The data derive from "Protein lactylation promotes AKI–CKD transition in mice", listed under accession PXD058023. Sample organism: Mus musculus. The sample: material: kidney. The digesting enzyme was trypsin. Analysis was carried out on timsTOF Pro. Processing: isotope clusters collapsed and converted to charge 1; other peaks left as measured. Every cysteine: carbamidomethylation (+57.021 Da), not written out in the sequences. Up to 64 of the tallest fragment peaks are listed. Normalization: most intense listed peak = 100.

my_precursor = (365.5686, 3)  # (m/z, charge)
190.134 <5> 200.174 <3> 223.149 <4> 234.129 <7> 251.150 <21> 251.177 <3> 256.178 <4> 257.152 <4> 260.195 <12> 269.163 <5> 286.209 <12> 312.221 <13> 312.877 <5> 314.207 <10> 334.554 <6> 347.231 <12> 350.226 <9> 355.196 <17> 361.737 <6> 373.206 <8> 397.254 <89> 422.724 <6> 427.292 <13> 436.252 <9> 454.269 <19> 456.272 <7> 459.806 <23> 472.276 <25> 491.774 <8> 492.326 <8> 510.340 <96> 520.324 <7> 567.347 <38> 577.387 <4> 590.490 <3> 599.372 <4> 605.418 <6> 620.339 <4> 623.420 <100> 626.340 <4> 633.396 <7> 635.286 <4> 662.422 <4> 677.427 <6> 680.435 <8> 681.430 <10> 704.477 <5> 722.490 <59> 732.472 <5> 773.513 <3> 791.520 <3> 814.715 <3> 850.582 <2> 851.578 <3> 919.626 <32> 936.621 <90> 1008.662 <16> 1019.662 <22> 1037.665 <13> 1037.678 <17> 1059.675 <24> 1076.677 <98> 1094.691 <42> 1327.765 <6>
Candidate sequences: {"GTK[hydroxyisobutyryl]VILHLK": 0.75}
Assigned peaks: [(251.150, "internal LH"), (260.195, "y2"), (286.209, "internal K[hydroxyisobutyryl]V-CO"), (312.221, "y5²⁺"), (312.877, "y7³⁺"), (314.207, "internal K[hydroxyisobutyryl]V"), (355.196, "b3-H2O"), (373.206, "b3"), (397.254, "y3"), (427.292, "internal K[hydroxyisobutyryl]VI"), (454.269, "b4-H2O"), (472.276, "b4"), (492.326, "y4-H2O"), (510.340, "y4"), (567.347, "b5-H2O"), (623.420, "y5"), (680.435, "b6-H2O"), (722.490, "y6"), (936.621, "y7"), (1019.662, "y8-H2O"), (1037.678, "y8"), (1094.691, "precursor")]